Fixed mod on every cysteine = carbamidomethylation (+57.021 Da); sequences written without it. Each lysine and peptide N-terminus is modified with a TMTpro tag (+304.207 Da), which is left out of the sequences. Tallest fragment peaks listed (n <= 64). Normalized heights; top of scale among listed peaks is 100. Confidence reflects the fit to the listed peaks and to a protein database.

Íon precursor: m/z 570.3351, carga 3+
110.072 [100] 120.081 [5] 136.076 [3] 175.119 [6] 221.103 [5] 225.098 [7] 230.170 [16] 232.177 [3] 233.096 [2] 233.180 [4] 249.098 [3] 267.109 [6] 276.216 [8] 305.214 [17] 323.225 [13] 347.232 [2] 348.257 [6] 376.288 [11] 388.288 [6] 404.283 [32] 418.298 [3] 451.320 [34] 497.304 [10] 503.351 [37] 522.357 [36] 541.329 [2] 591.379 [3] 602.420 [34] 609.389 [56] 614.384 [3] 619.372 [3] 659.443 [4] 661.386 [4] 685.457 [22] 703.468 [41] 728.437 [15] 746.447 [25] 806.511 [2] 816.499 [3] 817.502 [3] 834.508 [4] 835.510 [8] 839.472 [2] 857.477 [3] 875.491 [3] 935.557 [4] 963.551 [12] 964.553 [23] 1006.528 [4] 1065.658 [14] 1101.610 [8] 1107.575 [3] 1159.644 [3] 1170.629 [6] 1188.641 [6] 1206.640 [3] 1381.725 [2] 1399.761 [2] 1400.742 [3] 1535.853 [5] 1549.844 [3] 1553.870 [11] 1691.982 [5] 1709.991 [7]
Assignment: VVVTMEHSAK
Posterior probability: 99%
Competing matches: none
Formula: C63[13C]14H131N15[15N]4O21S; Intensity explained: 71%; Bonds covered: 9 of 9; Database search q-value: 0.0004; Protein's organism: Python bivittatus; Observed mass: 1707.983 Da; Residues the ladder does not order: none
Labelled peaks: 110.072 = immonium H, 225.098 = int(HS), 233.096 = int(TM), 249.098 = int(EH-H2O), 267.109 = int(EH), 305.214 = tag ion, 376.288 = a1, 404.283 = b1, 451.320 = y1, 503.351 = b2, 522.357 = y2, 591.379 = y3-H2O, 602.420 = b3, 609.389 = y3, 685.457 = b4-H2O, 703.468 = b4, 728.437 = y4-H2O, 746.447 = y4, 806.511 = a5, 816.499 = b5-H2O, 834.508 = b5, 857.477 = y5-H2O, 875.491 = y5, 935.557 = a6, 963.551 = b6, 1006.528 = y6, 1107.575 = y7, 1188.641 = y8-H2O, 1206.640 = y8

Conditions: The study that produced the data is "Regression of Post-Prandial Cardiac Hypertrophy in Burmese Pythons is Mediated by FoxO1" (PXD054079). The sample is from Python bivittatus. Recorded for this sample: material: heart ventricle tissue; mixed: pooled feeding timepoints (TMT multiplex). The proteins were cleaved with trypsin. The measurements were made on Q Exactive HF-X. Fragment m/z values are singly charged equivalents where a charge could be assigned, and as recorded otherwise.